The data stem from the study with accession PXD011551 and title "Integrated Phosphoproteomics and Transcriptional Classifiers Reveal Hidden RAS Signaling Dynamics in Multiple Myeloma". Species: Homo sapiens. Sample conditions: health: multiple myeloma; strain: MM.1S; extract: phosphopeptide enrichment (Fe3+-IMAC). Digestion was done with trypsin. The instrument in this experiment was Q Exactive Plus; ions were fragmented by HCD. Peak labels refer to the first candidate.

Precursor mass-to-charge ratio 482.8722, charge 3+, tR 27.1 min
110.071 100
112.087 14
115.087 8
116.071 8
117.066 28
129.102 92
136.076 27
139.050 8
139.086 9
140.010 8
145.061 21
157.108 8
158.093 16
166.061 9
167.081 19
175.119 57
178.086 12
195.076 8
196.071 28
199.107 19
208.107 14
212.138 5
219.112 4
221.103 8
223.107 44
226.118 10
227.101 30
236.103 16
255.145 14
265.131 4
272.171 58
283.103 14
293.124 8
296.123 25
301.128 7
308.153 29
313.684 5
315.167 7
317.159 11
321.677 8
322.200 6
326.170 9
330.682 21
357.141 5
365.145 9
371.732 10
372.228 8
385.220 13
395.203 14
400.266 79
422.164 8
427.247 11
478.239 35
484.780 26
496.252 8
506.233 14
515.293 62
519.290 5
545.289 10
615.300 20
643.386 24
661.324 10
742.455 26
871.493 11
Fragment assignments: 175.119 y1, 272.171 y2, 400.266 y3, 515.293 y4, 643.386 y5, 322.200 y5²⁺, 742.455 y6, 371.732 y6²⁺, 871.493 y7, 484.780 y8²⁺, 145.061 b2, 157.108 y1-H2O, 158.093 y1-NH3, 255.145 y2-NH3, 313.684 y5-NH3²⁺, 427.247 y7-H2O²⁺, 519.290 y9-H3PO4²⁺, 117.066 a2, 326.170 int(PEV), 112.087 R-NH3 immonium
Rank 1: SGS[Phospho]S[Phospho]PEVKDKPR (90%); or S[Phospho]GSS[Phospho]PEVKDKPR (10%)
Chemical formula: C53H93N17O26P2 | Theoretical neutral mass: 1445.5953 Da | Cleavages seen: 9 of 11 | Observed mass: 1445.595 Da